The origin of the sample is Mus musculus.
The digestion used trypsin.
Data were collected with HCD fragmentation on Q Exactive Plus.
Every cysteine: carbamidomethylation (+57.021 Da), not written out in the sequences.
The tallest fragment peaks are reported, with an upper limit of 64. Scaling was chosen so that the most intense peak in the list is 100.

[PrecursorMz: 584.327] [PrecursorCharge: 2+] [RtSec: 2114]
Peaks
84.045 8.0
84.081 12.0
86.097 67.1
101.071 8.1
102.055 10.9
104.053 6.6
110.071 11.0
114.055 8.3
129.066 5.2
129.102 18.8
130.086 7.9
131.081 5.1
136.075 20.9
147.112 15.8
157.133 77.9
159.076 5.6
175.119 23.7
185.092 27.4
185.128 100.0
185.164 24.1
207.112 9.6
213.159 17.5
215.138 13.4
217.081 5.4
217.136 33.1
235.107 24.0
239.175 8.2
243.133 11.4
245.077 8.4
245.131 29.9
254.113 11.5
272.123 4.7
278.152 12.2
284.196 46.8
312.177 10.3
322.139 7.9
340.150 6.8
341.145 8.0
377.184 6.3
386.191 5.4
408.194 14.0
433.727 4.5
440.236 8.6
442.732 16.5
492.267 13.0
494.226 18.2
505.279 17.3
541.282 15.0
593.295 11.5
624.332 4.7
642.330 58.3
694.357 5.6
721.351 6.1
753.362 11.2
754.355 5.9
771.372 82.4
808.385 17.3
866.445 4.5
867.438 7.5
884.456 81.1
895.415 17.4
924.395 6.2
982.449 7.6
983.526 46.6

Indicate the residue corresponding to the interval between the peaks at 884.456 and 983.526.
Gap: 99.070 | Match: valine (V) | Residue mass: 99.068

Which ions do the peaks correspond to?
175.12  y1 +R
312.18  y2 +H
440.24  y3 +Q
541.28  y4 +T
642.33  y5 +T
771.37  y6 +E
386.19  y6++
884.46  y7 +L
442.73  y7++
983.53  y8 +V
492.27  y8++
185.13  b2 +AI
284.20  b3 +V
753.36  y6-H2O
377.18  y6-H2O++
866.45  y7-H2O
867.44  y7-NH3
433.73  y7-H2O++
157.13  a2
185.16  internal IV-CO
213.16  internal IV
215.14  internal LE-CO
243.13  internal LE
84.05  E-H2O immonium
86.10  L/I immonium
101.07  Q immonium
102.06  E immonium
110.07  H immonium

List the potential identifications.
{"AIVLETTQHR": "firm"}

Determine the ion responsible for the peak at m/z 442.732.
The peak at m/z 442.732 belongs to y7++, i.e. the last 7 residues (LETTQHR), charge 2+.

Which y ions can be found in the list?
y1, y2, y3, y4, y5, y6, y7 and y8.

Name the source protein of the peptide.
Fractalkine (Cx3cl1, O35188), residues 62 to 71.